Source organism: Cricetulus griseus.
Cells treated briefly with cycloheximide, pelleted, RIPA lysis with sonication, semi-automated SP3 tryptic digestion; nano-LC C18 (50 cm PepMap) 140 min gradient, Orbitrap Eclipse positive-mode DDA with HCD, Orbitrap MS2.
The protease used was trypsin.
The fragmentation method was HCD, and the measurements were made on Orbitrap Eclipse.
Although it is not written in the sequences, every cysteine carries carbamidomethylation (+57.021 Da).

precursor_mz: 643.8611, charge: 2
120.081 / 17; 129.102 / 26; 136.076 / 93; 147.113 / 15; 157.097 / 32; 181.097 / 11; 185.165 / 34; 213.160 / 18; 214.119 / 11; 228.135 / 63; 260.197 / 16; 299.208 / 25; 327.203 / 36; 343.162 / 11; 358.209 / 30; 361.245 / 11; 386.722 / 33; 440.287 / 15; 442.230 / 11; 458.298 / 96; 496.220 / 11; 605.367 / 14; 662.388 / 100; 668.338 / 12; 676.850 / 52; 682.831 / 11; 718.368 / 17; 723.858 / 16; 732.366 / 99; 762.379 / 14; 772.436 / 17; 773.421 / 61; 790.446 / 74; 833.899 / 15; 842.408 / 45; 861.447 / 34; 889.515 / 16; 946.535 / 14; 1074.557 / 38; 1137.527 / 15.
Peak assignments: 120.081 [imm F]; 129.102 [y1-H2O]; 147.113 [y1]; 185.165 [a2]; 213.160 [b2]; 299.208 [a3]; 327.203 [b3]; 358.209 [y3]; 762.379 [y6]; 861.447 [y7]; 1074.557 [y9]
Candidate: IVNVVQFEPNK
Posterior probability: 99%
Modifications: none; Molecular formula: C59H95N15O17; Error: +3.6 ppm; Intensity explained: 22%; Source protein: Glycine--tRNA ligase (Gars1, A0A9J7JZ26); Neutral mass: 1285.708 Da
Likely interfering peptide: VGAVDADKHQSLGGQYGVQGFPTIK (4+, m/z 643.84): 157.097 [b2]; 228.135 [b3]; 260.197 [y2]; 361.245 [y3]; 442.230 [b5]; 458.298 [y4]; 605.367 [y5]; 662.388 [y6]; 790.446 [y7]; 889.515 [y8]; 946.535 [y9]